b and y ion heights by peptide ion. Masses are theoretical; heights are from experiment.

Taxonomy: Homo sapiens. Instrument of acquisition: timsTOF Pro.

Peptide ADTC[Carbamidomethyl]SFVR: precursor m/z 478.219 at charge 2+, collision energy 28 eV
508.288, 100 <y4>; 769.366, 95 <y6>; 668.318, 70 <y5>; 448.150, 54 <b4>; 274.187, 37 <y2>; 421.256, 33 <y3>
884.393, 30 <y7>

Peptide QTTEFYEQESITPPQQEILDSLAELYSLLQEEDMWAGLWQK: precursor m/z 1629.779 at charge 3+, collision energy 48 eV
1134.540, 100 <y9>; 461.251, 94 <y3>; 1457.643, 94 <b12>; 275.171, 87 <y2>; 631.356, 67 <y5>; 1156.479, 63 <b9>
1392.625, 60 <y11>; 607.272, 54 <b5>; 888.473, 52 <y7>; 702.393, 48 <y6>; 1633.768, 37 <y13>; 1356.595, 36 <b11>

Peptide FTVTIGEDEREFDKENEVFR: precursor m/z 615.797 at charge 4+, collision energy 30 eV
949.929, 100 <y15^2>; 799.384, 78 <y12^2>; 249.123, 77 <b2>; 322.187, 76 <y2>; 1056.995, 74 <y17^2>; 664.341, 60 <y5>
518.757, 56 <y8^2>; 734.863, 53 <y11^2>; 421.256, 49 <y3>; 921.479, 40 <y7>; 1006.471, 40 <y16^2>; 550.298, 37 <y4>
921.419, 31 <y14^2>; 1036.506, 15 <y8>; 793.384, 13 <y6>

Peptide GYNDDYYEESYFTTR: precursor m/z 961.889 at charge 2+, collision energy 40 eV
687.346, 100 <y5>; 774.378, 75 <y6>; 565.189, 61 <b5>; 903.421, 60 <y7>; 450.162, 55 <b4>; 377.214, 54 <y3>
1149.401, 50 <b9>; 728.252, 43 <b6>; 276.167, 40 <y2>; 1032.463, 40 <y8>; 1195.527, 36 <y9>; 524.283, 34 <y4>
1020.358, 34 <b8>; 1473.617, 29 <y11>; 335.135, 27 <b3>; 891.316, 19 <b7>; 1236.433, 14 <b10>; 1358.590, 6 <y10>

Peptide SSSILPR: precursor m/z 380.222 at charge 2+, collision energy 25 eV
585.372, 100 <y5>; 385.256, 84 <y3>; 272.172, 67 <y2>; 672.404, 44 <y6>; 498.340, 27 <y4>

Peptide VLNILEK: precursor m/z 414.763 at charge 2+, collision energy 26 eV
327.203, 100 <b3>; 616.366, 98 <y5>; 502.324, 67 <y4>; 276.155, 66 <y2>; 553.371, 63 <b5>; 389.239, 53 <y3>
729.451, 32 <y6>

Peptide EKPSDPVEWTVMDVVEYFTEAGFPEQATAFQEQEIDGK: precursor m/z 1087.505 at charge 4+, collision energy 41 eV
668.823, 100 <y12^2>; 946.448, 90 <y8>; 845.900, 87 <y15^2>; 557.257, 86 <b5>; 818.389, 86 <y7>; 947.945, 75 <y17^2>
689.346, 73 <y6>; 1164.553, 50 <y10>; 921.435, 24 <b16^2>

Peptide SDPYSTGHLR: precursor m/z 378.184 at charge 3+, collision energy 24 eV
833.426, 100 <y7>; 465.743, 92 <y8^2>; 288.203, 77 <y2>; 335.685, 73 <y6^2>; 482.283, 48 <y4>; 425.262, 47 <y3>
670.363, 34 <y6>

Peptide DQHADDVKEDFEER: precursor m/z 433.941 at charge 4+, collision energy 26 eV
433.204, 100 <y3>; 304.162, 88 <y2>; 580.273, 44 <y4>; 452.189, 36 <b4>; 476.722, 34 <y7^2>; 455.207, 33 <b8^2>
676.802, 33 <y11^2>; 695.299, 31 <y5>; 381.152, 30 <b3>; 952.437, 29 <y7>; 567.216, 29 <b5>; 824.342, 28 <y6>
781.311, 22 <b7>; 519.728, 19 <b9^2>; 682.243, 18 <b6>

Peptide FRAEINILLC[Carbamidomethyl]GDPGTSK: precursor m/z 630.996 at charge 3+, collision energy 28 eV
489.267, 100 <y5>; 731.383, 73 <b6>; 422.737, 69 <b7^2>; 479.279, 67 <b8^2>; 524.261, 63 <y10^2>; 535.821, 59 <b9^2>
821.346, 53 <y8>; 366.195, 52 <b6^2>; 934.430, 49 <y9>; 661.315, 44 <y7>; 467.719, 40 <y9^2>; 604.294, 36 <y6>
1047.514, 33 <y10>; 411.177, 32 <y8^2>; 617.341, 29 <b5>; 844.468, 28 <b7>; 957.552, 27 <b8>; 504.257, 14 <b4>
1070.636, 11 <b9>; 794.406, 5 <y15^2>